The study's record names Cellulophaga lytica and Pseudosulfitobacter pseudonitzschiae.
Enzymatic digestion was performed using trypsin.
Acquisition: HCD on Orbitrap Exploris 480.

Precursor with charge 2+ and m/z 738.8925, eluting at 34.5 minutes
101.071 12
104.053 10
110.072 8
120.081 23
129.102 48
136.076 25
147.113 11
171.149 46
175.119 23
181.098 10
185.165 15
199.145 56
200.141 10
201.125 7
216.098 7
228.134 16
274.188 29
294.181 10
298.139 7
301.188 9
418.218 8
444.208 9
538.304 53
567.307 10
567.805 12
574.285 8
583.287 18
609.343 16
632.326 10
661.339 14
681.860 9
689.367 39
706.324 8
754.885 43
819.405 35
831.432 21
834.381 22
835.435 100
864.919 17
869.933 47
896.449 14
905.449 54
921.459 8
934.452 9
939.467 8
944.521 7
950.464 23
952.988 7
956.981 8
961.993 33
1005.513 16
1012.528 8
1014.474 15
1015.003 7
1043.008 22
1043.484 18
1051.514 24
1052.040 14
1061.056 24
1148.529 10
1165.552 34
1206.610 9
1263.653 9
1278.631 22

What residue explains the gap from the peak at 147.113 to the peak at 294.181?
Spacing 147.068 -> phenylalanine (F), residue mass 147.068.

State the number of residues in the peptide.
A total of 13 residues.

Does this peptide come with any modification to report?
No modification to report.

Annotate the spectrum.
120.081 imm. F, 129.102 y1-H2O, 147.113 y1, 171.149 a2, 199.145 b2, 200.141 internal IN-CO, 216.098 internal NT, 228.134 internal IN, 294.181 y2, 298.139 internal PEA, 418.218 y7(2+), 444.208 internal INTD, 538.304 y4, 574.285 y10-H2O(2+), 583.287 y10(2+), 609.343 y5, 689.367 y12(2+), 835.435 y7, 921.459 b9-H2O, 939.467 b9, 950.464 y8, 1051.514 y9, 1148.529 y10-NH3, 1165.552 y10, 1278.631 y11

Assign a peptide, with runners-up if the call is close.
VVINTDPEAPFFK
Est. probability: 99%
Another precursor seems to contribute: GRVPANQSEAFDLGLSSWGPK/3 at m/z 739.38, with 301.188 y3, 831.432 y8, 944.521 y9, 1206.610 y11